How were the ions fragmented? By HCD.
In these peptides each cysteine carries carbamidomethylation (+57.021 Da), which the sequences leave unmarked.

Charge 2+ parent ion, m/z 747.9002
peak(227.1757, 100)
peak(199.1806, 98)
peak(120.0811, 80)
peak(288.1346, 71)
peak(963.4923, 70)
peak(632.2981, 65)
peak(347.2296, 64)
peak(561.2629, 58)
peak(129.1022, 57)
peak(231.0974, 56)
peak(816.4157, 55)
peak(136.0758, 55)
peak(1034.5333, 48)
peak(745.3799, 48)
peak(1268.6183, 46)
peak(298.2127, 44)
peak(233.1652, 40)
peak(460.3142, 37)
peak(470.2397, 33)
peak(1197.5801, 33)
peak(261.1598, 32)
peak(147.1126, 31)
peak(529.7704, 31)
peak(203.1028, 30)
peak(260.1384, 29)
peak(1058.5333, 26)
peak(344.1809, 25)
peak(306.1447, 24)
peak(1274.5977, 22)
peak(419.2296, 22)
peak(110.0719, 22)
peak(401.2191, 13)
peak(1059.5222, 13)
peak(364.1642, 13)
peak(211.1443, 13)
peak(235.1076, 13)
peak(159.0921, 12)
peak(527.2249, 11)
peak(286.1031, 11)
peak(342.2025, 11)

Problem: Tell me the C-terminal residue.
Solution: Lysine, symbol K.

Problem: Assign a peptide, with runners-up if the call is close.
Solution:
1. LLAYAFALAGNQDK | secure, 99%

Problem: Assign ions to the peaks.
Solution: Imm-F (120.0811), y1-H2O (129.1022), Imm-Y (136.0758), y1 (147.1126), a2 (199.1806), b2 (227.1757), AY internal (235.1076), b3 (298.2127), AYA internal (306.1447), LAYA internal (419.2296), y5 (561.2629), y6 (632.2981), y7 (745.3799), y8 (816.4157), y9 (963.4923), y10 (1034.5333), y11 (1197.5801), y12 (1268.6183)

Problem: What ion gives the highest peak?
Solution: At m/z 227.1757 the ion is b2, which denotes the first 2 residues (LL), charge 1+.

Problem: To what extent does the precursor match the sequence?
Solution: The error is -1.3 ppm, given a calculated m/z of 747.9012.

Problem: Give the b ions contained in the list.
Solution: b2 and b3.

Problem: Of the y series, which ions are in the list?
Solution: y1, y5, y6, y7, y8, y9, y10, y11 and y12.